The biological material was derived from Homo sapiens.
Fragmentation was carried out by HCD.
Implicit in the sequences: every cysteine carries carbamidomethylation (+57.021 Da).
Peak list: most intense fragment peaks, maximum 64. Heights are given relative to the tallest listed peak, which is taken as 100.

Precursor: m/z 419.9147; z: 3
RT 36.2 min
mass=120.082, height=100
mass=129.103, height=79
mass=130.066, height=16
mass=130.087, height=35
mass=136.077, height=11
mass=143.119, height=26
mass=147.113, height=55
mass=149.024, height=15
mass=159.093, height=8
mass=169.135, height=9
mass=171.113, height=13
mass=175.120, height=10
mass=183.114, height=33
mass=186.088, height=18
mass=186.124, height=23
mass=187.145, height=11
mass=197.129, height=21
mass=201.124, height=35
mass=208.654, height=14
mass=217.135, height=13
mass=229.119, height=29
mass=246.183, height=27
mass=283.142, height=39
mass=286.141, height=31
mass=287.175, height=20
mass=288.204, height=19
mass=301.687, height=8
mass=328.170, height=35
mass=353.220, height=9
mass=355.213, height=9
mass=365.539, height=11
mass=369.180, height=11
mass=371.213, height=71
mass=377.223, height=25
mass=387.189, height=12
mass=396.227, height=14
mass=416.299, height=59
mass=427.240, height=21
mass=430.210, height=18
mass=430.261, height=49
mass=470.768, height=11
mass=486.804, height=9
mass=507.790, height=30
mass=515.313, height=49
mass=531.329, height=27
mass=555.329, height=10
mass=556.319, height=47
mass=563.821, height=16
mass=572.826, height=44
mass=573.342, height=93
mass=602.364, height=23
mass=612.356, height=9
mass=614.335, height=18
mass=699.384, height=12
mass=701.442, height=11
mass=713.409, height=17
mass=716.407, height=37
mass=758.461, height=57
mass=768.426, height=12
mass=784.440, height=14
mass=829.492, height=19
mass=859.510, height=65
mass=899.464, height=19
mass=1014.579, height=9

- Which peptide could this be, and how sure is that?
  1) LN[Deamidated]GLTGKPVMVK (99%)

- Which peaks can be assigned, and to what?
  573.342 y5 | 129.103 y1-H2O | 859.510 y8 | 758.461 y7 | 147.113 y1 | 515.313 y10 2+ | 430.261 y8 2+ | 556.319 b11 2+ | 572.826 y11 2+ | 130.087 y1-NH3 | 201.124 a2 | 328.170 int PVM | 286.141 b3 | 229.119 b2 | 246.183 y2 | 143.119 int GL-CO | 377.223 y3 | 186.124 int GK | 197.129 int PV | 427.240 int PVMV | 287.175 y5 2+ | 563.821 y11-H2O 2+ | 171.113 int GL | 387.189 int N[Deamidated]GLT | 701.442 y6 | 486.804 y9 2+ | 169.135 int PV-CO

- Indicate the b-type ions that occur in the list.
  b2, b3 and b11.

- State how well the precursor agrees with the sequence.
  Error in ppm: +4.8 (calculated m/z 419.9127).

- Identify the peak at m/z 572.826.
  The ion observed at m/z 572.826 is y11 2+. It represents the last 11 residues (NGLTGKPVMVK), charge 2+.

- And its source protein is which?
  Small nuclear ribonucleoprotein F (SNRPF, P62306), residues 11 to 22.